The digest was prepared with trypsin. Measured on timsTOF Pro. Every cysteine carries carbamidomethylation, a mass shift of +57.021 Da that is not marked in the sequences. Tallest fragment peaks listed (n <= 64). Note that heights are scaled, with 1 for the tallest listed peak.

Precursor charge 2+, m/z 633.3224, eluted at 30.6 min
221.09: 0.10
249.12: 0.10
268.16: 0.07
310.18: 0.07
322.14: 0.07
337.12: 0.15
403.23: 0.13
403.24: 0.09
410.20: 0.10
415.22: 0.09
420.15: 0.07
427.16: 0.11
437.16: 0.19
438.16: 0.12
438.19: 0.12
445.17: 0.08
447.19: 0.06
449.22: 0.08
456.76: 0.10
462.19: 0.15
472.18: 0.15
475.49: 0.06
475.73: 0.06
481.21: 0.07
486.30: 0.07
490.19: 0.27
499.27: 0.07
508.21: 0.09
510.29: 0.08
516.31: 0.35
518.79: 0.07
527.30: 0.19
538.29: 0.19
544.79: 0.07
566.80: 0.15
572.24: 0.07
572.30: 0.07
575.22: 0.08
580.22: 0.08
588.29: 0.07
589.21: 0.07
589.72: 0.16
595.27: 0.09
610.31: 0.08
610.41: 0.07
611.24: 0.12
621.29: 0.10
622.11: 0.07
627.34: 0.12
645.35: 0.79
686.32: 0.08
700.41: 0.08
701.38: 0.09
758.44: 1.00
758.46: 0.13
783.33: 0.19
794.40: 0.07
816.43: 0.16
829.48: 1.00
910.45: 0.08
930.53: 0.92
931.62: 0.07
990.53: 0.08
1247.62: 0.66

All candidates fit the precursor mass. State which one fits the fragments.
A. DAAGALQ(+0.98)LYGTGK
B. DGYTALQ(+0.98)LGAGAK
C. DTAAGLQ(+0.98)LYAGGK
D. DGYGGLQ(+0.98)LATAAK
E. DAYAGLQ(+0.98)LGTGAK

Candidate B: DGYTALQ(+0.98)LGAGAK. Matched b and y ions by option: 0 for A, 9 for B, 0 for C, 1 for D and 0 for E.

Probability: 0.99
Marked peaks:
- 829.48: y9
- 758.44: y8
- 930.53: y10
- 645.35: y7
- 516.31: y6
- 490.19: b5-H2O
- 437.16: b4
- 538.29: y11-H2O²⁺
- 566.80: y12-H2O²⁺
- 403.23: y5
- 456.76: y10-H2O²⁺
- 621.29: b6
- 415.22: internal-TALQ(+0.98)
- 508.21: b5
- 322.14: internal-GYT